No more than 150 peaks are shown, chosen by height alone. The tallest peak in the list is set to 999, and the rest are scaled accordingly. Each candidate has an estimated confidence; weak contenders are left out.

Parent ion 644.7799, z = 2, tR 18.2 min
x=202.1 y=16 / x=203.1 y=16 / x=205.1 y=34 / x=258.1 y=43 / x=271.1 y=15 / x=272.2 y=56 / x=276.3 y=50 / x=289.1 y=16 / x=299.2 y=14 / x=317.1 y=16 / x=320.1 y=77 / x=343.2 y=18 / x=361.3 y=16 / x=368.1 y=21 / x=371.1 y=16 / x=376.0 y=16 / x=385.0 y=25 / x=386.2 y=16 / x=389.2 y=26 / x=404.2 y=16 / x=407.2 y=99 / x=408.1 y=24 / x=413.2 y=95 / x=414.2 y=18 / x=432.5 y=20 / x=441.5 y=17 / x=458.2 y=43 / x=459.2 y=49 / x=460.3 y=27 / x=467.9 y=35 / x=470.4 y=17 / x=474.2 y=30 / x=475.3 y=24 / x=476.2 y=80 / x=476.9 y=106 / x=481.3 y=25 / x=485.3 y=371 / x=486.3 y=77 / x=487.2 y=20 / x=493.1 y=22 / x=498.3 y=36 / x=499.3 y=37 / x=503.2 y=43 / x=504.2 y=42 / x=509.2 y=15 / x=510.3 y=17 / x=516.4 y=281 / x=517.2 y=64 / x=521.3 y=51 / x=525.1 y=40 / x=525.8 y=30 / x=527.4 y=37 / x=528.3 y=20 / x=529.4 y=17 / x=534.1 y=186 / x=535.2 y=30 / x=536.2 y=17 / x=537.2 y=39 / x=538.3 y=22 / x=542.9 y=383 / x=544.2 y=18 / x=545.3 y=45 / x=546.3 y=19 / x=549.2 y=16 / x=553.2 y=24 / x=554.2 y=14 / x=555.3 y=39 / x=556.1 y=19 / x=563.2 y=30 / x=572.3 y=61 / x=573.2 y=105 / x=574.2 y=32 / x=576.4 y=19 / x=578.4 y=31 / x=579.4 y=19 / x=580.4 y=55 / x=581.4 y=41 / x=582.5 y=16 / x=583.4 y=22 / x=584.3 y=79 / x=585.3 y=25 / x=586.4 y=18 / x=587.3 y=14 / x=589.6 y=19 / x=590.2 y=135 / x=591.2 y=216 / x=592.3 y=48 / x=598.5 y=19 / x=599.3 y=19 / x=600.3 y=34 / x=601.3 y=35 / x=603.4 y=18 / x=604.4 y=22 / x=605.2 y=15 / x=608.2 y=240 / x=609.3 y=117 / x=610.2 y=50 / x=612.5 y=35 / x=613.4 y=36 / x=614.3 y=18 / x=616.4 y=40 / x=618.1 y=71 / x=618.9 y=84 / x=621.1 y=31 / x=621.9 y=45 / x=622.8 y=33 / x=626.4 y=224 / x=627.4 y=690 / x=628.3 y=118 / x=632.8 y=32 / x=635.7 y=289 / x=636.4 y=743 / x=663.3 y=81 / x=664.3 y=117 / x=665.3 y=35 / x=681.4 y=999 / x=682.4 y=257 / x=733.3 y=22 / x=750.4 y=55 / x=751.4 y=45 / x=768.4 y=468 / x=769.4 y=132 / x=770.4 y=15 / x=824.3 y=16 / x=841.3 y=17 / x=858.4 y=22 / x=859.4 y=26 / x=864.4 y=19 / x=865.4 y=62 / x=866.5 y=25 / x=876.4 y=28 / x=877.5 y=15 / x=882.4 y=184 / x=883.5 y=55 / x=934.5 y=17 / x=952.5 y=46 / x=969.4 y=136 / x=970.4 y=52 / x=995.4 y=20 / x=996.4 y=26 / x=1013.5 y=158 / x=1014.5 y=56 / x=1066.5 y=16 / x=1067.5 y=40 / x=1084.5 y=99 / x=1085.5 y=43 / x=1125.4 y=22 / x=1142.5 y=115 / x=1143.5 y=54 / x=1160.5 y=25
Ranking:
#1 GFDSNSPGNHEK, probability 0.99
Modified residues: none
Molecular formula: C53H77N17O21
Precursor mass error: -2.1 ppm
Cleavages seen: 10 of 11
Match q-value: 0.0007
From protein: UPF0227 protein YcfP (ycfP, P0A8E3)
Cleavage: one end was not made by the enzyme
Fragment annotation: 205.1 is b2+; 258.1 is y2-H2O+; 276.3 is y2+; 320.1 is b3+; 389.2 is b4-H2O+; 407.2 is b4+; 408.1 is b4+ 13C; 413.2 is y3+; 414.2 is y3+ 13C; 476.2 is y9-H2O++; 485.3 is y9++; 503.2 is b5-H2O+; 521.3 is b5+; 527.4 is y4+; 542.9 is y10++; 584.3 is y5+; 585.3 is y5+ 13C; 590.2 is b6-H2O+; 591.2 is b6-NH3+; 592.3 is b6-NH3+ 13C; 608.2 is b6+; 609.3 is b6+ 13C; 635.7 is precursor-H2O++; 663.3 is y6-H2O+; 664.3 is y6-NH3+; 665.3 is y6-NH3+ 13C; 681.4 is y6+; 682.4 is y6+ 13C; 750.4 is y7-H2O+; 768.4 is y7+; 769.4 is y7+ 13C; 858.4 is b9-H2O+; 859.4 is b9-NH3+; 865.4 is y8-NH3+; 866.5 is y8-NH3+ 13C; 876.4 is b9+; 877.5 is b9+ 13C; 882.4 is y8+; 883.5 is y8+ 13C; 952.5 is y9-NH3+; 969.4 is y9+; 970.4 is y9+ 13C; 995.4 is b10-H2O+; 996.4 is b10-NH3+; 1013.5 is b10+; 1014.5 is b10+ 13C; 1084.5 is y10+; 1085.5 is y10+ 13C; 1125.4 is b11-NH3+; 1142.5 is b11+; 1143.5 is b11+ 13C

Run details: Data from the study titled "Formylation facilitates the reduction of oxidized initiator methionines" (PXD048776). In terms of species, the sample is from Escherichia coli. The sample: method: C18 nanoLC, Orbitrap Fusion Lumos, positive mode, DDA CID. enzyme=trypsin. Acquired with CID fragmentation. Fragment tolerance: 0.5 m/z.